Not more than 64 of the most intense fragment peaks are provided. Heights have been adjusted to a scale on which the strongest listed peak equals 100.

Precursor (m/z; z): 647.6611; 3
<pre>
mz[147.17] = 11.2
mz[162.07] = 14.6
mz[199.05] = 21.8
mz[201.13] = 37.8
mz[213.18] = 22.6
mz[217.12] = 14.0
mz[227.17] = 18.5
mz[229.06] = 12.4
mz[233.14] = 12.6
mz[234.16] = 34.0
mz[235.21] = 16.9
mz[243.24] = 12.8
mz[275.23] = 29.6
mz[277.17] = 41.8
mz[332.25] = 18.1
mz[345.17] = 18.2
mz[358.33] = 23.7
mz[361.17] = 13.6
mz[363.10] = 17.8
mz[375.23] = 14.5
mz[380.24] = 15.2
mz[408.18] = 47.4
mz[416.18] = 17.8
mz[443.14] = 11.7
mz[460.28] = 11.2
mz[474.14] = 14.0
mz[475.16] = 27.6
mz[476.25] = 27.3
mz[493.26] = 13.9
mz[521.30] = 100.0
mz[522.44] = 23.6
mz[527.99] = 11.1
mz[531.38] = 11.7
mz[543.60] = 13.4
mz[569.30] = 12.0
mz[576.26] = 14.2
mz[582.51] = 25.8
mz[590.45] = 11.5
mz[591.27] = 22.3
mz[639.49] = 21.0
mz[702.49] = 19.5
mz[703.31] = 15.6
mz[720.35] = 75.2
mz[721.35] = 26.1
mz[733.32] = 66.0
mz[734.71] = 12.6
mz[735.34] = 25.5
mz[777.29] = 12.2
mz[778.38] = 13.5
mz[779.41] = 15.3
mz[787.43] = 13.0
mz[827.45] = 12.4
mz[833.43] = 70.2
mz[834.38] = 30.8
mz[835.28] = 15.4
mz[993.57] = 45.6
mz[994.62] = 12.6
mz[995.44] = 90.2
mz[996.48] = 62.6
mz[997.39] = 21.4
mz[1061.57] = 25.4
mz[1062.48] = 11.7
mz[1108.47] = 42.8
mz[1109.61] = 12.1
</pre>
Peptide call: [Delta:H(2)C(2)]-HLMLPDFDLLEDIESK
ID confidence: 0.85
Also possible: none
Mass error: +0.7 ppm
Matched intensity: 57%
Bonds covered: 12 of 15
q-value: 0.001
Measured neutral mass: 1939.961 Da
Order taken from the database: H1-L2, P5-F7
Explained peaks: 147.17 is y1; 234.16 is y2; 363.10 is y3; 476.25 is y4; 591.27 is y5; 720.35 is y6; 833.43 is y7; 1061.57 is y9; 531.38 is y9(2+); 277.17 is b2; 408.18 is b3; 521.30 is b4; 995.44 is b8; 1108.47 is b9; 217.12 is y2-17; 345.17 is y3-18; 380.24 is a3; 493.26 is a4; 733.32 is b6 or b12(2+); 522.44 is b4 M+1; 721.35 is y6 M+1; 834.38 is y7 M+1; 996.48 is b8 M+1; 1062.48 is y9 M+1; 1109.61 is b9 M+1

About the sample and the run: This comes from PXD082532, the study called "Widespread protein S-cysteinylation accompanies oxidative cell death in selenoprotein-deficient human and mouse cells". The study covers Homo sapiens and Mus musculus. The sample: extract: in-gel tryptic digest. The protein sample was treated with trypsin for digestion. Instrument: Orbitrap Fusion Lumos, HCD. Fragments were measured at unit resolution, so match them within 0.5 m/z.